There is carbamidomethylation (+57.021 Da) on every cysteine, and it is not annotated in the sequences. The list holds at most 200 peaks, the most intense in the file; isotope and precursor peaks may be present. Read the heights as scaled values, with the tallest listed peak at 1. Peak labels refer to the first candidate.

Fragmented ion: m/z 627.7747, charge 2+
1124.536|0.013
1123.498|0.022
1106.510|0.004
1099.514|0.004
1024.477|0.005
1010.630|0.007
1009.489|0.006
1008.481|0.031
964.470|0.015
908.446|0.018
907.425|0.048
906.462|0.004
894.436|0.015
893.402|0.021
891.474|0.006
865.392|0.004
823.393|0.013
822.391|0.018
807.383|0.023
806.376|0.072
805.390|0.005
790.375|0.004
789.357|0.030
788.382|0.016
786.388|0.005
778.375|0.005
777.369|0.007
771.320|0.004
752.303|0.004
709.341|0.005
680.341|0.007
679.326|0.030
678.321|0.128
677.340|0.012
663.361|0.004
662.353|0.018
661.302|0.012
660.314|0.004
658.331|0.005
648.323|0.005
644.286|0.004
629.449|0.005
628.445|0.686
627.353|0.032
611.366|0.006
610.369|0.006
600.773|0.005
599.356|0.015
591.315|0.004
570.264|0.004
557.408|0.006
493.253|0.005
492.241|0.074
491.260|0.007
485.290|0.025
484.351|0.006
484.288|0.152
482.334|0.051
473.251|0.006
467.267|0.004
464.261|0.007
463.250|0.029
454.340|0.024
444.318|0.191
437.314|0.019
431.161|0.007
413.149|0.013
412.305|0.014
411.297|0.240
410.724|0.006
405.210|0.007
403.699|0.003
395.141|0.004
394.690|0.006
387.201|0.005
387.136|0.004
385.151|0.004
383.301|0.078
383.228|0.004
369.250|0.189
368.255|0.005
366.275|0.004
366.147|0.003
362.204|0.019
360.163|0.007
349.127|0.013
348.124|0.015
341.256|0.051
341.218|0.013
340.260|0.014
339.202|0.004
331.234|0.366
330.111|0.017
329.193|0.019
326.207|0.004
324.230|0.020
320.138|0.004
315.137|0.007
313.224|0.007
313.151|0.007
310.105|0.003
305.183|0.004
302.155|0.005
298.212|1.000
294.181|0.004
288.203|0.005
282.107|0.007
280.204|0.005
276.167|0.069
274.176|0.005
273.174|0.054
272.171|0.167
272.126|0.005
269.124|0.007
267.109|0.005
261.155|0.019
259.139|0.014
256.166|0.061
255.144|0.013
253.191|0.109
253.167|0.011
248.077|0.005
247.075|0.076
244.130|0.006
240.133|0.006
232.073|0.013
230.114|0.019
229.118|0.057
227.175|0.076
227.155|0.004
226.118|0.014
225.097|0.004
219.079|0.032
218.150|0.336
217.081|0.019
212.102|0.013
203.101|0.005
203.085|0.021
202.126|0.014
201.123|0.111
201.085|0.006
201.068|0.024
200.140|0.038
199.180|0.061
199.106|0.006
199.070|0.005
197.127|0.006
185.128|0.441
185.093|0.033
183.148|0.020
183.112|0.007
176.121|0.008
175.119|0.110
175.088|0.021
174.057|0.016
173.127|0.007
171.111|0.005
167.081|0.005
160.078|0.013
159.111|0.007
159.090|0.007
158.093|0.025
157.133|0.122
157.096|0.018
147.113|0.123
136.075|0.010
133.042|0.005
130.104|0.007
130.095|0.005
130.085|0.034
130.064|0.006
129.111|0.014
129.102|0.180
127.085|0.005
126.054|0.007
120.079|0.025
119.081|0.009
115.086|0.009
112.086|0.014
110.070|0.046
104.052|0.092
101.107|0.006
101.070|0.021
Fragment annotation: Imm-Q (101.070), Imm-M (104.052), Imm-R-NH3 (112.086), y1-NH3 (158.093), Imm-W (159.090), y1 (175.119), y1 iso1 (176.121), a2 (219.079), b2 (247.075), b2 iso1 (248.077), y2-NH3 (259.139), y2 (276.167), b3-H2O (330.111), b3 (348.124), y3-H2O (387.201), y6-H2O++ (394.690), y6++ (403.699), y3 (405.210), b4-H2O (431.161), y4 (492.241), y5-H2O (660.314), y5-NH3 (661.302), y5 (678.321), y5 iso1 (679.326), y6-NH3 (789.357), y6 (806.376), y6 iso1 (807.383), y7 (907.425), y8 (1008.481), y8 iso1 (1009.489), y9 (1123.498)
Rank 1: MDTTQWSQ[Deamidated]TR (98%)
Elemental formula: C51H79N15O20S
Theoretical neutral mass: 1253.5347 Da
Precursor error: +0.2 ppm
Matched intensity: 14%
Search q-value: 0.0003
Observed mass: 1253.535 Da
Order not shown by the fragments: none

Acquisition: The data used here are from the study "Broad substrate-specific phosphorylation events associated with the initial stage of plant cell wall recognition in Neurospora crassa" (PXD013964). Material from Neurospora crassa was analysed. Recorded for this sample: strain: FGSC 2489; genotype: wild type; medium: Vogel's salts, pre-grown on 2% sucrose; treatment: glucomannodextrins; dose: 2 mM; time: 2 minute. The proteins were cleaved with trypsin. Which instrument? Q Exactive.